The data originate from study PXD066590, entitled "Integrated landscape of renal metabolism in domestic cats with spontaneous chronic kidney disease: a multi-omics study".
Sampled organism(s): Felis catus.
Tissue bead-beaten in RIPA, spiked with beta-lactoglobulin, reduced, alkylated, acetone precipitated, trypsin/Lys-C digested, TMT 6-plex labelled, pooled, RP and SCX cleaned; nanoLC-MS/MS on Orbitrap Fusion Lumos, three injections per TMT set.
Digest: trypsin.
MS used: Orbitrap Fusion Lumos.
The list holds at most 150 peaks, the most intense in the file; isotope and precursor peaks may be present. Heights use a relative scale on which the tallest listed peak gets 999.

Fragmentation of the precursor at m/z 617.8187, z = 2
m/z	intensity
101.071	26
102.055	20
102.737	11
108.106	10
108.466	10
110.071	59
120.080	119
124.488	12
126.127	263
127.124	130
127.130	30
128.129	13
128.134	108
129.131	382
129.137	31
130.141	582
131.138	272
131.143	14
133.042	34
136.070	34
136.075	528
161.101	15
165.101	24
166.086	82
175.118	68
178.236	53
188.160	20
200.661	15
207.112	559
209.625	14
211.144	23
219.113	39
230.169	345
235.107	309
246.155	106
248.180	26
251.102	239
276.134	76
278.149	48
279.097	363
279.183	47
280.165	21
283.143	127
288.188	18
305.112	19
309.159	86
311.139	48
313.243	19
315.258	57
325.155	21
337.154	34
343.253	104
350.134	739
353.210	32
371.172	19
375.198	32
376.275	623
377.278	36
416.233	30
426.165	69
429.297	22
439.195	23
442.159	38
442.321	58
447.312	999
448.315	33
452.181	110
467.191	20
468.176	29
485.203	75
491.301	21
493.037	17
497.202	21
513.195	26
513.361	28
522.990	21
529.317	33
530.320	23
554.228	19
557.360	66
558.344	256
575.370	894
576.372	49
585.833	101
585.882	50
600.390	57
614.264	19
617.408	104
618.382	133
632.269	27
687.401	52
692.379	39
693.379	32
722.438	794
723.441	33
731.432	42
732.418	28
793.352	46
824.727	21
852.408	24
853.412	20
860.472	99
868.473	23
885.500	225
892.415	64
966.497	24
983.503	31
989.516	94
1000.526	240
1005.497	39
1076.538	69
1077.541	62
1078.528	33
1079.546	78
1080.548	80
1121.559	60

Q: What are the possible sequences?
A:
- AYDYFQAK(+229.16)	very strong

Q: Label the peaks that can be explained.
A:
447.312 → y2
575.370 → y3
722.438 → y4
350.134 → b3
376.275 → y1
130.141 → reporter
207.112 → a2
136.075 → Y immonium
129.131 → reporter
279.097 → YD internal
230.169 → intact tag
235.107 → b2
131.138 → reporter
126.127 → reporter
558.344 → y3-NH3
1000.526 → y6
251.102 → YD-CO internal
885.500 → y5
127.124 → reporter
283.143 → YF-CO internal
120.080 → F immonium
128.134 → reporter
276.134 → FQ internal
485.203 → a4
426.165 → DYF internal
557.360 → y3-H2O
576.372 → y3 13C
311.139 → YF internal
442.159 → YDY internal
377.278 → y1 13C
723.441 → y4 13C
448.315 → y2 13C
353.210 → y4-NH3++
983.503 → y6-NH3
129.137 → reporter
127.130 → reporter
101.071 → Q immonium
513.195 → b4
868.473 → y5-NH3
439.195 → YFQ internal
131.143 → reporter
128.129 → reporter

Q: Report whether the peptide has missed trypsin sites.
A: No.

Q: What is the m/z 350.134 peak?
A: For m/z 350.134, the assignment is b3: the first 3 residues (AYD), charge 1+.

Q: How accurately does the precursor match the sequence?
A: Taking 617.8189 as the calculated m/z, the error equals -0.3 ppm.